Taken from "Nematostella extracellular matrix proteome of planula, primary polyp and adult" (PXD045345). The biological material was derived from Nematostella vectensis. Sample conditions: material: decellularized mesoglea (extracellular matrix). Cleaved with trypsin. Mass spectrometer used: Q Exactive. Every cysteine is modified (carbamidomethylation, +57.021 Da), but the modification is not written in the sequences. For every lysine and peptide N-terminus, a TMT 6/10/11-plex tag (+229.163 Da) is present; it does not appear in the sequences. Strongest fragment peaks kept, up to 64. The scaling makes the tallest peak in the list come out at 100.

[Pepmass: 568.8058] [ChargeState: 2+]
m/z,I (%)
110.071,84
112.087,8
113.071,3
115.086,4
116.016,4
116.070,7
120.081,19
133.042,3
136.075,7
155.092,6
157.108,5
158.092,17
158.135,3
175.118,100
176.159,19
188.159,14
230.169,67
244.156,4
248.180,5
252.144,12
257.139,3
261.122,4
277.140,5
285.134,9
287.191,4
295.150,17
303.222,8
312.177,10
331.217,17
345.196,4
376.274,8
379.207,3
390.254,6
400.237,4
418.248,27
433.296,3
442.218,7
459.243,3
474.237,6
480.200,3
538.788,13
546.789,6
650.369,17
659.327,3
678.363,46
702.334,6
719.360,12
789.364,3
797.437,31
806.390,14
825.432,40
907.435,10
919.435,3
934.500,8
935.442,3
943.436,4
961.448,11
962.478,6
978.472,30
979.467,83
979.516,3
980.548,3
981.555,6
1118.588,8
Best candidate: TSPYFHR 0.98
PTMs: only the fixed ones; Elemental formula: C50[13C]4H78N13[15N]O13; Theoretical neutral mass: 1135.5977 Da; Explained intensity: 65%; Cleavages seen: 5 of 6; Protein match: Glutaminyl-peptide cyclotransferase (NEMVEDRAFT_v1g12286, A7SRT3); Residues: 198-204; Measured neutral mass: 1135.597 Da; Order not fixed by the main ion series: P3-Y4
Annotated peaks: 110.071 = imm(H) | 112.087 = imm(R-NH3) | 120.081 = imm(F) | 136.075 = imm(Y) | 157.108 = y1-H2O | 158.092 = y1-NH3 | 175.118 = y1 | 230.169 = whole tag | 257.139 = int. FH-CO | 261.122 = int. PY | 285.134 = int. FH | 295.150 = y2-NH3 | 303.222 = a1 | 312.177 = y2 | 331.217 = b1 | 390.254 = a2 | 400.237 = b2-H2O | 418.248 = b2 | 442.218 = y3-NH3 | 459.243 = y3 | 650.369 = a4 | 678.363 = b4 | 702.334 = y5-NH3 | 719.360 = y5 | 789.364 = y6-NH3 | 797.437 = a5 | 806.390 = y6 | 825.432 = b5